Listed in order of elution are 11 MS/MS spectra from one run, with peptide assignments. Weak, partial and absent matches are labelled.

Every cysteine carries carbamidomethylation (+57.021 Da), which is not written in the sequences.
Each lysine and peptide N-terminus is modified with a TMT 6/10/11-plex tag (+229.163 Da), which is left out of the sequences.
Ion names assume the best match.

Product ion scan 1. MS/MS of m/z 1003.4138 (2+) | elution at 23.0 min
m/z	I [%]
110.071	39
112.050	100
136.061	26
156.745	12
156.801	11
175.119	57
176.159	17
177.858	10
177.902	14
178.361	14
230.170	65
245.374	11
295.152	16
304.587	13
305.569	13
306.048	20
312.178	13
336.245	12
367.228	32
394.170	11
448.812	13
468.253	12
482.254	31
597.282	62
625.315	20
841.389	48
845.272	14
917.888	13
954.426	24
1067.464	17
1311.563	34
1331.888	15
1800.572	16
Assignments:
* 175.119 = y1
* 312.178 = y2
* 625.315 = y6
* 841.389 = y8
* 367.228 = b1
* 482.254 = b2
* 597.282 = b3
* 295.152 = y2-17
* 1311.563 = y13-98
* 1067.464 = b8-98
* 954.426 = p-98(2+)
* 110.071 = immonium H
* 230.170 = tag ion
Proposed peptides:
  HDDGT[Phospho]QSDSENAGAHR (possible)
  HDDGTQS[Phospho]DSENAGAHR (possible)
Localization is not certain.
Organism: Homo sapiens

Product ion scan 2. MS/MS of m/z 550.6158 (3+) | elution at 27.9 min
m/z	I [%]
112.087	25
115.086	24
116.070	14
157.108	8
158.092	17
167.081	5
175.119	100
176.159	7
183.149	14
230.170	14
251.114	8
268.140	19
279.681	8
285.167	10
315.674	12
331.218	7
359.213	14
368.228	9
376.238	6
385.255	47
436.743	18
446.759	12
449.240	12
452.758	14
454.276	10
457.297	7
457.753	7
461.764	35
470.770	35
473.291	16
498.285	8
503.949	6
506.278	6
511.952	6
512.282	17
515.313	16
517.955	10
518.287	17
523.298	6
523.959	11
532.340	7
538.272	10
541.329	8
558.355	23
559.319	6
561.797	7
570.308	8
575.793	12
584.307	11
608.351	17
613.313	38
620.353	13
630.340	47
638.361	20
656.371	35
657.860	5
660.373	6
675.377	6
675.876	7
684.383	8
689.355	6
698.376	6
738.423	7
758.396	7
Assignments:
* 175.119 = y1
* 385.255 = y3
* 359.213 = b1
* 515.313 = b2
* 630.340 = b3
* 315.674 = b3(2+)
* 758.396 = b4
* 457.753 = b5(2+)
* 506.278 = b6(2+)
* 157.108 = y1-18
* 158.092 = y1-17
* 368.228 = y3-17
* 454.276 = y4-98
* 638.361 = y6-98
* 461.764 = y8-98(2+)
* 498.285 = b2-17
* 613.313 = b3-17
* 449.240 = b5-17(2+)
* 584.307 = b8-98(2+)
* 331.218 = a1
* 517.955 = p-98(3+)
* 285.167 = QR internal
* 112.087 = immonium R-17
* 230.170 = tag ion
* 518.287 = p-98(3+) isotope
Proposed peptides:
  ERDQRPSS[Phospho]PIR (probable)
Bonds covered: 8 of 10; Organism: Homo sapiens; Order not shown by the fragments: S7-S8, P9-I10

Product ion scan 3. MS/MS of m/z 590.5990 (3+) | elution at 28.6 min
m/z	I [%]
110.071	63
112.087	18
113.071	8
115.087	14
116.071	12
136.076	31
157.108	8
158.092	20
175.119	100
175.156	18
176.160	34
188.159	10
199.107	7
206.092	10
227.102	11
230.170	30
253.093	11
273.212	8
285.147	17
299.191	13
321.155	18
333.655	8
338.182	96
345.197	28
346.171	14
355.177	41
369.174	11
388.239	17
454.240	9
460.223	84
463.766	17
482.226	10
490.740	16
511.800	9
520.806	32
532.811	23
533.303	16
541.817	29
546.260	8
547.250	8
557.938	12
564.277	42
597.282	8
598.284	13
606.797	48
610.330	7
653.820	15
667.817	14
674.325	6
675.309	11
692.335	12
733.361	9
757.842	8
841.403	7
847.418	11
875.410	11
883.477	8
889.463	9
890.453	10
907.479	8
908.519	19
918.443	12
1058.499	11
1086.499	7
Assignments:
* 175.119 = y1
* 338.182 = y2
* 564.277 = y4
* 692.335 = y5
* 345.197 = b1
* 460.223 = b2
* 597.282 = b3
* 157.108 = y1-18
* 158.092 = y1-17
* 321.155 = y2-17
* 547.250 = y4-17
* 674.325 = y5-18
* 675.309 = y5-17
* 918.443 = y7-17
* 606.797 = y10-98(2+)
* 333.655 = b4-98(2+)
* 369.174 = b5-98(2+)
* 490.740 = b7-98(2+)
* 667.817 = b10-98(2+)
* 557.938 = p-98(3+)
* 199.107 = PE-28 internal
* 227.102 = PE internal
* 253.093 = DH internal
* 110.071 = immonium H
* 112.087 = immonium R-17
* 136.076 = immonium Y
* 230.170 = tag ion
Proposed peptides:
  DDHS[Phospho]ASRQPEYR (confident)
Bonds covered: 7 of 11; Organism: Homo sapiens; Order not shown by the fragments: S4-R7, P9-E10

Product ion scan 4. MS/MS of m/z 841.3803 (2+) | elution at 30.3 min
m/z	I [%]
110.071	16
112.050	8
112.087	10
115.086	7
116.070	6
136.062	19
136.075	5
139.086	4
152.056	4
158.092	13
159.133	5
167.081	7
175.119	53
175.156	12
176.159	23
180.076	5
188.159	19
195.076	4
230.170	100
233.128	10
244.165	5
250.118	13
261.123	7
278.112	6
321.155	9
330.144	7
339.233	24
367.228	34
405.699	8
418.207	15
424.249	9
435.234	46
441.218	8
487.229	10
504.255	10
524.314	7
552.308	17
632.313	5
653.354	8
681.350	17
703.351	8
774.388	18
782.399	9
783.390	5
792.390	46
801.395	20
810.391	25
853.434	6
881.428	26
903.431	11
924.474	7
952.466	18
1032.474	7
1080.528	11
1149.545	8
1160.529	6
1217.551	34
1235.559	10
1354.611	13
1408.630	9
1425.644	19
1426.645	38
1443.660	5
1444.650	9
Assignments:
* 175.119 = y1
* 435.234 = y3
* 367.228 = b1
* 424.249 = b2
* 552.308 = b3
* 681.350 = b4
* 810.391 = b5
* 881.428 = b6
* 441.218 = b6(2+)
* 952.466 = b7
* 1080.528 = b8
* 158.092 = y1-17
* 321.155 = y2-17
* 418.207 = y3-17
* 504.255 = y4-98
* 632.313 = y5-98
* 703.351 = y6-98
* 774.388 = y7-98
* 903.431 = y8-98
* 1032.474 = y9-98
* 1160.529 = y10-98
* 1217.551 = y11-98
* 1149.545 = b9-98
* 339.233 = a1
* 524.314 = a3
* 653.354 = a4
* 782.399 = a5
* 853.434 = a6
* 924.474 = a7
* 792.390 = p-98(2+)
* 233.128 = PY-28 internal
* 261.123 = PY internal
* 110.071 = immonium H
* 112.087 = immonium R-17
* 136.075 = immonium Y
* 230.170 = tag ion
Proposed peptides:
  HGQEEAAQS[Phospho]PYR (confident)
Bonds covered: 10 of 11; Organism: Homo sapiens; Order not shown by the fragments: P10-Y11

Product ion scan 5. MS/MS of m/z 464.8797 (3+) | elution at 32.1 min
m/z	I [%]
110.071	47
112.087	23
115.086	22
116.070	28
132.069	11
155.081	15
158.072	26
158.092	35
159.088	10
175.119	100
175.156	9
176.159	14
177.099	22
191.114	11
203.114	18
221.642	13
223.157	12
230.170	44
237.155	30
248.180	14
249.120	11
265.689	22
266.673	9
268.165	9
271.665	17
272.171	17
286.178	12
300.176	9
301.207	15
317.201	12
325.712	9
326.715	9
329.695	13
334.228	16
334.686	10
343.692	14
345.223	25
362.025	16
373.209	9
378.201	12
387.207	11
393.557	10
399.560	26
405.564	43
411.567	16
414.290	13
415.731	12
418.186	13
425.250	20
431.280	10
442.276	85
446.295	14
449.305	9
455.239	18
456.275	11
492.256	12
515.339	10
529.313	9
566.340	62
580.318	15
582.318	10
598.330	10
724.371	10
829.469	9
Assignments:
* 175.119 = y1
* 345.223 = y3
* 442.276 = y4
* 221.642 = y4(2+)
* 317.201 = b1
* 237.155 = b2(2+)
* 158.092 = y1-17
* 425.250 = y4-17
* 598.330 = y6-98
* 456.275 = b2-17
* 271.665 = b3-98(2+)
* 300.176 = b4-98(2+)
* 343.692 = b5-98(2+)
* 268.165 = PGL internal
* 112.087 = immonium R-17
* 230.170 = tag ion
Proposed peptides:
  SRS[Phospho]GSS[Phospho]PGLR (probable)
  SRS[Phospho]GS[Phospho]SPGLR (unlikely)
Localization is not certain.
Bonds covered: 5 of 9; Organism: Homo sapiens; Order not shown by the fragments: S3-S6, G8-L9

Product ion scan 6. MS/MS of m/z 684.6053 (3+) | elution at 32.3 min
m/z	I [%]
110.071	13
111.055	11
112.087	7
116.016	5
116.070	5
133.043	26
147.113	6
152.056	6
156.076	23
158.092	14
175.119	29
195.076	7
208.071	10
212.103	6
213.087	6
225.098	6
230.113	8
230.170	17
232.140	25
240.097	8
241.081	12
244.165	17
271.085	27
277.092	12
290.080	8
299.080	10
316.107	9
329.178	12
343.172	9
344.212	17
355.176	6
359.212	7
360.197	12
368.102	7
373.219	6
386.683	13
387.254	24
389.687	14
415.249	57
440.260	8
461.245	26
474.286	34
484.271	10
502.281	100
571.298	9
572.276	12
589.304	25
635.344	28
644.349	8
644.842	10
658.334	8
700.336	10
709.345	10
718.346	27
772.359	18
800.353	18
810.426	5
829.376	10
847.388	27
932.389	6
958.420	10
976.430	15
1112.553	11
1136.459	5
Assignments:
* 175.119 = y1
* 232.140 = y2
* 360.197 = y3
* 461.245 = y4
* 589.304 = y5
* 718.346 = y6
* 847.388 = y7
* 976.430 = y8
* 1136.459 = y9
* 344.212 = b2
* 415.249 = b3
* 502.281 = b4
* 158.092 = y1-17
* 343.172 = y3-17
* 572.276 = y5-17
* 700.336 = y6-18
* 829.376 = y7-18
* 958.420 = y8-18
* 484.271 = b4-18
* 571.298 = b5-98
* 658.334 = b6-98
* 387.254 = a3
* 474.286 = a4
* 212.103 = QT-18 internal
* 230.113 = QT internal
* 290.080 = CE internal
* 112.087 = immonium R-17
* 133.043 = immonium C(cam)
* 230.170 = tag ion
Proposed peptides:
  GGASS[Phospho]SCCEEEQTQGR (likely)
  GGASSS[Phospho]CCEEEQTQGR (unlikely)
Localization is not certain.
Organism: Homo sapiens

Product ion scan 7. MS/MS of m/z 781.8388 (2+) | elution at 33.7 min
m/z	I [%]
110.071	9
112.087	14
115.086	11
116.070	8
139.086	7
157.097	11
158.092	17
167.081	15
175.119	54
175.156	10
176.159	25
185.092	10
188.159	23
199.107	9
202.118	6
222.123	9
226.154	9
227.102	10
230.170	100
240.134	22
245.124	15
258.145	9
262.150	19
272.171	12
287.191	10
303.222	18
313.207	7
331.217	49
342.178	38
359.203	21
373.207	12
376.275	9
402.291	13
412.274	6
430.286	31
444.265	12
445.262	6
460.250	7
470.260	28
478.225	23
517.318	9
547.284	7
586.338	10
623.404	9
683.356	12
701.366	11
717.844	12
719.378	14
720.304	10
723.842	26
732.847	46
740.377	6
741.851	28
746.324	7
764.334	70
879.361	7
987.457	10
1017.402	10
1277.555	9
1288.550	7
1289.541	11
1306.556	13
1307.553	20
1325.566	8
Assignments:
* 175.119 = y1
* 262.150 = y2
* 359.203 = y3
* 460.250 = y4
* 547.284 = y5
* 764.334 = y7
* 879.361 = y8
* 331.217 = b1
* 430.286 = b2
* 517.318 = b3
* 158.092 = y1-17
* 245.124 = y2-17
* 342.178 = y3-17
* 746.324 = y7-18
* 412.274 = b2-18
* 586.338 = b4-98
* 701.366 = b5-98
* 303.222 = a1
* 402.291 = a2
* 732.847 = p-98(2+)
* 157.097 = PS-28 internal
* 167.081 = PS-18 internal
* 185.092 = PS internal
* 199.107 = TP internal
* 112.087 = immonium R-17
* 230.170 = tag ion
Proposed peptides:
  TVSS[Phospho]DGCSTPSR (confident)
Bonds covered: 10 of 11; Organism: Homo sapiens; Order not shown by the fragments: G6-C7

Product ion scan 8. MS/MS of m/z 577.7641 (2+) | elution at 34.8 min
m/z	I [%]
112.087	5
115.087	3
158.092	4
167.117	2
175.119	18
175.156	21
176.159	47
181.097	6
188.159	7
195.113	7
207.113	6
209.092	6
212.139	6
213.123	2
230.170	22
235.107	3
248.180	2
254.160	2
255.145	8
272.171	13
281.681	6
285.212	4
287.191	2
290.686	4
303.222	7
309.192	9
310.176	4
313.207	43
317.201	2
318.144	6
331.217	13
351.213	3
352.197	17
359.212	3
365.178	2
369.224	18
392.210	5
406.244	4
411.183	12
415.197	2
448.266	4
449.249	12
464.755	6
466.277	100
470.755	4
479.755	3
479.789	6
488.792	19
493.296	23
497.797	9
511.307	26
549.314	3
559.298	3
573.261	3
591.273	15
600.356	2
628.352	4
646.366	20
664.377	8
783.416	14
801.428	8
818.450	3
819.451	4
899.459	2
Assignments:
* 175.119 = y1
* 272.171 = y2
* 369.224 = y3
* 466.277 = y4
* 411.183 = b1
* 158.092 = y1-17
* 254.160 = y2-18
* 255.145 = y2-17
* 351.213 = y3-18
* 352.197 = y3-17
* 448.266 = y4-18
* 449.249 = y4-17
* 549.314 = y5-98
* 646.366 = y6-98
* 591.273 = b3-98
* 112.087 = immonium R-17
* 230.170 = tag ion
Proposed peptides:
  T[Phospho]PT[Phospho]PPPR (confident)
Bonds covered: 5 of 6; Organism: Homo sapiens; Order not shown by the fragments: P2-T3

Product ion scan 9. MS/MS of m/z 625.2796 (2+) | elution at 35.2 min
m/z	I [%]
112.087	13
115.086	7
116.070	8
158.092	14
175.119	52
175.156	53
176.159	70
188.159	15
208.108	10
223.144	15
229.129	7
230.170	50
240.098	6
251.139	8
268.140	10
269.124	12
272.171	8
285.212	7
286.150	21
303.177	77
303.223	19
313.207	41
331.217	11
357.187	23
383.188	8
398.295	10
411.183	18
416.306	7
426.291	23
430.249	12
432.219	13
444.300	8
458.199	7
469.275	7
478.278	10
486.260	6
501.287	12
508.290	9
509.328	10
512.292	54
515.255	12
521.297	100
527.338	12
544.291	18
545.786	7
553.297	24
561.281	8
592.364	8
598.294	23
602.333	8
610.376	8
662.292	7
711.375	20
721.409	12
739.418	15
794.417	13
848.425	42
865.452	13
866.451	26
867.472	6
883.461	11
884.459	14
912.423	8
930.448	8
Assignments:
* 175.119 = y1
* 303.177 = y2
* 432.219 = y3
* 411.183 = b1
* 158.092 = y1-17
* 286.150 = y2-17
* 515.255 = y4-64
* 662.292 = y5-64
* 426.291 = b2-98
* 383.188 = a1
* 112.087 = immonium R-17
* 230.170 = tag ion
Proposed peptides:
  T[Phospho]LM[Oxidation]M[Oxidation]EQR (confident)
Bonds covered: 4 of 6; Order not shown by the fragments: L2-M4

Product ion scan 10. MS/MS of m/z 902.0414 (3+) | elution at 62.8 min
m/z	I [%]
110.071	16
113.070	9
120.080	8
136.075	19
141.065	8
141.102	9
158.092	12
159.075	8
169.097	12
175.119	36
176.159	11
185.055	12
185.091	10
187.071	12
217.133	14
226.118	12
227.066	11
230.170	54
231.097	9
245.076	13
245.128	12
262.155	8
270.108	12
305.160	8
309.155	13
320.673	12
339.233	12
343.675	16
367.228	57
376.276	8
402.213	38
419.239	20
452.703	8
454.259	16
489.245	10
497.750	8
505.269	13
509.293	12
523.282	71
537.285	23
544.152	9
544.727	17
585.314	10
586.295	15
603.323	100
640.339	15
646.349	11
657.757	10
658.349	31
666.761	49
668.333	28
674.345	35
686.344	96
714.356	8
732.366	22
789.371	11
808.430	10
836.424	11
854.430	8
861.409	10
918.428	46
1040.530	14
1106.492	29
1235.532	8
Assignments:
* 175.119 = y1
* 419.239 = y3
* 603.323 = y5
* 732.366 = y6
* 861.409 = y7
* 918.428 = y8
* 1106.492 = y10
* 1235.532 = y11
* 367.228 = b1
* 454.259 = b2
* 158.092 = y1-17
* 305.160 = y2-17
* 402.213 = y3-17
* 489.245 = y4-17
* 245.128 = y4-17(2+)
* 585.314 = y5-18
* 586.295 = y5-17
* 714.356 = y6-18
* 523.282 = b3-98
* 686.344 = b4-98
* 343.675 = b4-98(2+)
* 854.430 = b6-98
* 339.233 = a1
* 141.065 = GT-18 internal
* 141.102 = PA-28 internal
* 159.075 = GT internal
* 169.097 = PA internal
* 185.091 = PS internal
* 187.071 = EG internal
* 226.118 = PAG internal
* 227.066 = ED-18 internal
* 231.097 = TE internal
* 245.076 = ED internal
* 110.071 = immonium H
* 120.080 = immonium F
* 136.075 = immonium Y
* 230.170 = tag ion
Proposed peptides:
  HSS[Phospho]YPAGTEDDEGMGEEPSPFR (probable)
Bonds covered: 10 of 21; Organism: Homo sapiens; Order not shown by the fragments: S3-D11, G13-M14, P18-S19, P20-F21

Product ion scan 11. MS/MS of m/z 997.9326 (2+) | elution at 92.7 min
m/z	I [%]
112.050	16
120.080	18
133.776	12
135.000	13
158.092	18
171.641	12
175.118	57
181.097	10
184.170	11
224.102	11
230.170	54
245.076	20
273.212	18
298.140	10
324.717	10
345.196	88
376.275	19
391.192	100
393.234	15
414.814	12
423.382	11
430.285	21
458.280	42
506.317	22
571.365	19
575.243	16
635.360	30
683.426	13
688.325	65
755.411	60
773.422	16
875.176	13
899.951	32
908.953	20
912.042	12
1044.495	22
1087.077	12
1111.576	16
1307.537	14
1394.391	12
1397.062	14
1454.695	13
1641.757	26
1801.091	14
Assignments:
* 175.118 = y1
* 391.192 = y3
* 345.196 = b1
* 458.280 = b2
* 571.365 = b3
* 158.092 = y1-17
* 575.243 = y5-98
* 688.325 = y6-98
* 1044.495 = y9-98
* 755.411 = b5-98
* 1111.576 = b8-98
* 430.285 = a2
* 230.170 = tag ion
Proposed peptides:
  DLLS[Phospho]DLQDIS[Phospho]DSER (confident)
Bonds covered: 5 of 13; Order not shown by the fragments: S4-D11, S12-E13

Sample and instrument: Sample species: Homo sapiens. Conditions of this sample: strain: KKU-100; material: biliary tract cancer cells; extract: IMAC phosphopeptide enrichment. Proteolysis: trypsin. Spectra from Q Exactive.